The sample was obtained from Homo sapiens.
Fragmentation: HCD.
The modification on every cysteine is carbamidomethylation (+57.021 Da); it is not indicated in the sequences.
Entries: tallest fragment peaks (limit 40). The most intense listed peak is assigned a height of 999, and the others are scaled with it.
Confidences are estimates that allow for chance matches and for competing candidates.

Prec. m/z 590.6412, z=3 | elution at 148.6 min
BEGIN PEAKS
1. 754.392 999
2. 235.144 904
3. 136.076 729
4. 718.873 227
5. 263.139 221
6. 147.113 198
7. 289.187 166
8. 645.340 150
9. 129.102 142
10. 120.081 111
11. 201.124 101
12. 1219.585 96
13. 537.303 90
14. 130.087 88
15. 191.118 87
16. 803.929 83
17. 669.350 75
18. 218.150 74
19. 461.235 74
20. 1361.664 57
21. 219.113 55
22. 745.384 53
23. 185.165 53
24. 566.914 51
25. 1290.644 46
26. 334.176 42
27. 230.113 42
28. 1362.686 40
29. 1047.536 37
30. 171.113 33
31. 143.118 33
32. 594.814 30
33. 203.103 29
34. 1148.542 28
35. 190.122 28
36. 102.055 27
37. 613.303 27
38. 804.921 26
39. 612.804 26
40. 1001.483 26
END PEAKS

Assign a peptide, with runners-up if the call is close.
YVAFTDTERLIGDAAK 99%

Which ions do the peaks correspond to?
y14++ = 754.392, a2 = 235.144, imm Y = 136.076, y13++ = 718.873, b2 = 263.139, y1 = 147.113, y3 = 289.187, y12++ = 645.340, y1-H2O = 129.102, imm F = 120.081, y2-NH3 = 201.124, y10++ = 537.303, y1-NH3 = 130.087, AF-CO internal = 191.118, y15++ = 803.929, y2 = 218.150, y5 = 461.235, AF internal = 219.113, y14-H2O++ = 745.384, b3 = 334.176, VA internal = 171.113, VA-CO internal = 143.118, y11++ = 594.814, imm E = 102.055

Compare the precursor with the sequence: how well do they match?
By calculation the m/z is 590.6405, which means an error of +1.2 ppm.